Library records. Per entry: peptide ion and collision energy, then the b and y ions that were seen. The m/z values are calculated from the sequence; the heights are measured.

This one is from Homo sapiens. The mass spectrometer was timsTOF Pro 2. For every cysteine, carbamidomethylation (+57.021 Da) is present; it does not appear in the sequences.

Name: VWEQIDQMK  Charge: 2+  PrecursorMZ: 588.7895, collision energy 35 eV
-----
278.153, int 4423 [y2]
286.155, int 2627 [b2]
406.212, int 3991 [y3]
521.239, int 6078 [y4]
543.256, int 396 [b4]
634.323, int 2986 [y5]
656.340, int 935 [b5]
762.381, int 6113 [y6]
771.367, int 1187 [b6]
891.424, int 9999 [y7]
1077.503, int 3596 [y8]
-----

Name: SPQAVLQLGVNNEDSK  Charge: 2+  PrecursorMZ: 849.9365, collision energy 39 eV
-----
313.151, int 6049 [b3]
349.172, int 7983 [y3]
384.188, int 9325 [b4]
478.214, int 5712 [y4]
483.256, int 9999 [b5]
596.340, int 3444 [b6]
706.300, int 2436 [y6]
724.399, int 2436 [b7]
805.369, int 1765 [y7]
837.483, int 1681 [b8]
862.390, int 3781 [y8]
975.474, int 3276 [y9]
993.573, int 3025 [b10]
1103.533, int 6220 [y10]
1216.617, int 4621 [y11]
1221.659, int 4621 [b12]
1386.722, int 1765 [y13]
1465.728, int 840 [b14]
-----

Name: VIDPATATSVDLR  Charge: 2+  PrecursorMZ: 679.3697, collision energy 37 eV
-----
213.160, int 4182 [b2]
288.203, int 4958 [y2]
328.187, int 3379 [b3]
403.230, int 2575 [y3]
425.239, int 2049 [b4]
496.277, int 1053 [b5]
502.298, int 1080 [y4]
589.330, int 6757 [y5]
597.324, int 4265 [b6]
668.361, int 2077 [b7]
690.378, int 6869 [y6]
761.415, int 9193 [y7]
769.409, int 1938 [b8]
862.463, int 9999 [y8]
933.500, int 5151 [y9]
1030.553, int 6396 [y10]
1145.580, int 3933 [y11]
1258.664, int 1191 [y12]
-----

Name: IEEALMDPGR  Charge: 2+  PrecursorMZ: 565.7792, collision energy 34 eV
-----
232.140, int 8227 [y2]
329.193, int 5834 [y3]
443.214, int 8437 [b4]
444.220, int 6249 [y4]
556.298, int 4062 [b5]
575.261, int 5727 [y5]
688.345, int 937 [y6]
759.382, int 9999 [y7]
888.424, int 6249 [y8]
1017.467, int 7812 [y9]
-----

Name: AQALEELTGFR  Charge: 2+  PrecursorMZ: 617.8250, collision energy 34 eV
-----
271.140, int 9999 [b3]
322.187, int 5371 [y2]
480.257, int 6445 [y4]
593.341, int 4296 [y5]
722.383, int 3554 [y6]
851.426, int 7192 [y7]
964.510, int 4133 [y8]
1035.547, int 2479 [y9]
1060.531, int 5205 [b10]
-----